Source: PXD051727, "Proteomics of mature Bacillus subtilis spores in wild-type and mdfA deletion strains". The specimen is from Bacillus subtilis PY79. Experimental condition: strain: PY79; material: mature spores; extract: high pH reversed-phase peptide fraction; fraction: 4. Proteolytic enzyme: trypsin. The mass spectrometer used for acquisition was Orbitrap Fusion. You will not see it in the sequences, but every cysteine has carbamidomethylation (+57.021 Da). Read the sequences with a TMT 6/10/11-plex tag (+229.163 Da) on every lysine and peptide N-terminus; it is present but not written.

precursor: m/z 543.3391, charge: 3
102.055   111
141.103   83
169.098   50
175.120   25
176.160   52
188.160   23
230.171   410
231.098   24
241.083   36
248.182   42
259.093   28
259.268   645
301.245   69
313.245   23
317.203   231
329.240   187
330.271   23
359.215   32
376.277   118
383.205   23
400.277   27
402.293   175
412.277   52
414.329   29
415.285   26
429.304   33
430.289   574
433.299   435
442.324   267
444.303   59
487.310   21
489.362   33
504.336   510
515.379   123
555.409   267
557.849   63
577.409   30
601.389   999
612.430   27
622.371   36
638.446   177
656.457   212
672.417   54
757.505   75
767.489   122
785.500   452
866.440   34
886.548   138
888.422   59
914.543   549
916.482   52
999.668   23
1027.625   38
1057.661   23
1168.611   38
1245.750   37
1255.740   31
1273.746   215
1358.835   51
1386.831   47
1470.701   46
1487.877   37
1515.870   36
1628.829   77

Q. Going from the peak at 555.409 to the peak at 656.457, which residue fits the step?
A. Observed 101.048, residue mass 101.048, matched to threonine (T).

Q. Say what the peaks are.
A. 376.277 = y1 +K | 433.299 = y2 +G | 504.336 = y3 +A | 601.389 = y4 +P | 329.240 = b1 +V | 442.324 = b2 +I | 555.409 = b3 +L | 656.457 = b4 +T | 785.500 = b5 +E | 914.543 = b6 +E | 1027.625 = b7 +L | 487.310 = y3-NH3 | 638.446 = b4-H2O | 767.489 = b5-H2O | 301.245 = a1 | 414.329 = a2 | 757.505 = a5 | 886.548 = a6 | 141.103 = int. PA-CO | 169.098 = int. PA | 231.098 = int. TE | 241.083 = int. EE-H2O | 259.093 = int. EE | 102.055 = immonium E | 230.171 = intact tag

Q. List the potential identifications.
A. VILTEELPAGK
Conf.: secure
Close rivals: n/a